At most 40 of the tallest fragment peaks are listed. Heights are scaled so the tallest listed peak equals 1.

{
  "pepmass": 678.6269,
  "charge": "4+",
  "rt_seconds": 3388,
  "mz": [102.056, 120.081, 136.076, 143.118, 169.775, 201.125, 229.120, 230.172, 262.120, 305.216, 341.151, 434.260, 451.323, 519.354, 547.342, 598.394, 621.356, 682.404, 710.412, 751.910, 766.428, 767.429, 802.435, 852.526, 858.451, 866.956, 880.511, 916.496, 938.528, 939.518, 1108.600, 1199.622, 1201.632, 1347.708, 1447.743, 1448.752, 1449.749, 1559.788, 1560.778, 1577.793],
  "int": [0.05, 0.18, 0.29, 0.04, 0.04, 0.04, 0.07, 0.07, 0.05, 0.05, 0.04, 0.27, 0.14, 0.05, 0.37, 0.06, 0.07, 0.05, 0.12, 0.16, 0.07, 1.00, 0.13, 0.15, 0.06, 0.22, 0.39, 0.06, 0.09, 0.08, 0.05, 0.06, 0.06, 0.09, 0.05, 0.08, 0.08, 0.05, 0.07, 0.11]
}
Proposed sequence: (tmtpro)-EIYGLVETFNFRPNEFK(tmtpro)
Confidence: 0.99
Next best: none close
Modifications: a TMTpro tag on the N-terminus and a TMTpro tag on K17; Calculated mass: 2710.4616 Da; Precursor error: +6.2 ppm; Share of listed intensity explained: 77%; Protein match: ATP synthase mitochondrial F1 complex assembly factor 1 (Atpaf1, Q811I0); Position in protein: 282-298; Species: Mus musculus; Observed mass: 2710.478 Da
Fragment matches: E immonium 102.056; F immonium 120.081; Y immonium 136.076; int. VE-28 201.125; int. VE 229.120; int. FN 262.120; whole tag 305.216; b1 434.260; y1 451.323; a2 519.354; b2 547.342; y2 598.394; y7^2+ 621.356; a3 682.404; b3 710.412; y9^2+ 751.910; b4 767.429; y10^2+ 802.435; y11-17^2+ 858.451; y11^2+ 866.956; b5 880.511; y12^2+ 916.496; y5 938.528

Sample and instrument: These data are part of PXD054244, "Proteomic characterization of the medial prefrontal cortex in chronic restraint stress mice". Source organism: Mus musculus. Recorded for this sample: material: medial prefrontal cortex. The proteins were cleaved with trypsin. Analysis was carried out on Orbitrap Fusion Lumos.